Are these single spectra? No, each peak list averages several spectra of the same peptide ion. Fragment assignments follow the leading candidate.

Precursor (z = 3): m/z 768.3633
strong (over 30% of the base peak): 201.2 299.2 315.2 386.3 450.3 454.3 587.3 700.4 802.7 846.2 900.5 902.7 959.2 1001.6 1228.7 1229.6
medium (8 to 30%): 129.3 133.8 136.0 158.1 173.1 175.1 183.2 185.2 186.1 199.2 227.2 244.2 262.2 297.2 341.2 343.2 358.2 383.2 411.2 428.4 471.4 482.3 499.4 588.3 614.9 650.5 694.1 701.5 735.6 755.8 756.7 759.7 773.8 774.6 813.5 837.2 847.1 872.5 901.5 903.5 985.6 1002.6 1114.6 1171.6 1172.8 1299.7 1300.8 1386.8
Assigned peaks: 175.1 -> y1 +R, 450.3 -> y3 +C[Carbamidomethyl]D, 587.3 -> y4 +H, 813.5 -> y6 +IL, 900.5 -> y7 +S, 1001.6 -> y8 +T, 1114.6 -> y9 +L, 1171.6 -> y10 +G, 1228.7 -> y11 +G, 614.9 -> y11²⁺, 1299.7 -> y12 +A, 650.5 -> y12²⁺, 1386.8 -> y13 +S, 694.1 -> y13²⁺, 846.2 -> y16²⁺ +SGC[Carbamidomethyl], 902.7 -> y17²⁺ +I, 959.2 -> y18²⁺ +L, 201.2 -> b2 +AE, 158.1 -> y1-NH3, 985.6 -> y19-H2O²⁺, 183.2 -> b2-H2O, 482.3 -> b5-H2O, 173.1 -> a2, 700.4 -> y5 or b7, 802.7 -> b17²⁺ or y15²⁺, 588.3 -> y4 isotope, 901.5 -> y7 isotope, 1002.6 -> y8 isotope, 1172.8 -> y10 isotope, 1229.6 -> y11 isotope, 1300.8 -> y12 isotope
Hits: {"AEN[Deamidated]ALISGC[Carbamidomethyl]SAGGLTSILHC[Carbamidomethyl]DR": 0.99}
PTMs: deamidation on N3, carbamidomethylation on C9 and carbamidomethylation on C20
Elemental formula: C93H155N29O35S2
Share of listed intensity explained: 60%

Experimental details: Source species: Zea mays. Spectra were acquired by HCD fragmentation. The fragment scans are low resolution (about ±0.5 m/z).